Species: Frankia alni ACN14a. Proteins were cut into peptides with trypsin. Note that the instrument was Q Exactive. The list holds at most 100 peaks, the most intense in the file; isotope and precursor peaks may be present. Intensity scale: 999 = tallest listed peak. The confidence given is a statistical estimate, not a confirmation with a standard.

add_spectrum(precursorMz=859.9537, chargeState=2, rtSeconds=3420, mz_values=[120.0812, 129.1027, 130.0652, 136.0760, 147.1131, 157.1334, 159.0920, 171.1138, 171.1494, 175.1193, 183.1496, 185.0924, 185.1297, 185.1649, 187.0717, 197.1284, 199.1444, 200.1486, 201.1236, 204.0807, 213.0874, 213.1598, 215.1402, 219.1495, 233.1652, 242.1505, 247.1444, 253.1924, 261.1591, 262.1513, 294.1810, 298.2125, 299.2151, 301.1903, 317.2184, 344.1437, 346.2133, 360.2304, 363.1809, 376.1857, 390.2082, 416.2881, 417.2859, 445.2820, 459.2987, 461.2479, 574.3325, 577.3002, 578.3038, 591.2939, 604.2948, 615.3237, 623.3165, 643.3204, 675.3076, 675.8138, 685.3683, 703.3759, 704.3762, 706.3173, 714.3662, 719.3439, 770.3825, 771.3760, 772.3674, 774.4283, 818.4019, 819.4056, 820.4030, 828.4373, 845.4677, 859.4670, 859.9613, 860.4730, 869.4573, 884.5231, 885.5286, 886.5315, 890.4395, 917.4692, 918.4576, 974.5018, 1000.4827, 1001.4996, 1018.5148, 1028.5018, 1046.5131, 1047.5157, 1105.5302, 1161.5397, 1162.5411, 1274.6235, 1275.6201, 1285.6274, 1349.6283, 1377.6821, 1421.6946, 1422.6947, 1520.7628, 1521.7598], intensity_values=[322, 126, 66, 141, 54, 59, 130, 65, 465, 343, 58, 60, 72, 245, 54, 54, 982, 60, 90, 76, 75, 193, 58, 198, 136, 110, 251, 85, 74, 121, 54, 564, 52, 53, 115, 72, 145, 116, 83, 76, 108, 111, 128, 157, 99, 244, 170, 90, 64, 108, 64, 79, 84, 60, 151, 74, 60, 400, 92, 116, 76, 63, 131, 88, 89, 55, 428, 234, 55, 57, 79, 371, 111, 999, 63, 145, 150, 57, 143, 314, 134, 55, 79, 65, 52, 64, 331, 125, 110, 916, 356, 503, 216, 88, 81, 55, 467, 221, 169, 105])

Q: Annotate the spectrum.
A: 175.1193 (y(1) +R), 262.1513 (y(2) +S), 390.2082 (y(3) +Q), 461.2479 (y(4) +A), 574.3325 (y(5) +I), 703.3759 (y(6) +E), 818.4019 (y(7) +D), 917.4692 (y(8) +V), 1046.5131 (y(9) +E), 1161.5397 (y(10) +D), 1274.6235 (y(11) +I), 1421.6946 (y(12) +F), 1520.7628 (y(13) +V), 199.1444 (b(2) +VV), 298.2125 (b(3) +V), 445.2820 (b(4) +F), 685.3683 (y(6)-H2O), 1028.5018 (y(9)-H2O), 171.1494 (a(2)), 417.2859 (a(4)), 157.1334 (int. IA-CO), 185.1297 (int. IA), 219.1495 (int. VF-CO), 233.1652 (int. FI-CO), 247.1444 (int. VF), 261.1591 (int. FI), 344.1437 (int. DEV), 346.2133 (int. VVF), 360.2304 (int. VFI), 376.1857 (int. FID), 459.2987 (int. VVFI), 120.0812 (imm F), 200.1486 (b(2) 13C), 299.2151 (b(3) 13C), 704.3762 (y(6) 13C), 819.4056 (y(7) 13C), 820.4030 (y(7) 13C2), 1047.5157 (y(9) 13C), 1162.5411 (y(10) 13C), 1275.6201 (y(11) 13C), 1422.6947 (y(12) 13C), 1521.7598 (y(13) 13C)

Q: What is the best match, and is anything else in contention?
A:
1. VVVFIDEVDEIAQSR (0.99)

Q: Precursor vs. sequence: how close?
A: Error in ppm: +2.4 (calculated m/z 859.9516).

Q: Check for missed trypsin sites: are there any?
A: None.

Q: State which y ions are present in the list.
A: y1, y2, y3, y4, y5, y6, y7, y8, y9, y10, y11, y12 and y13.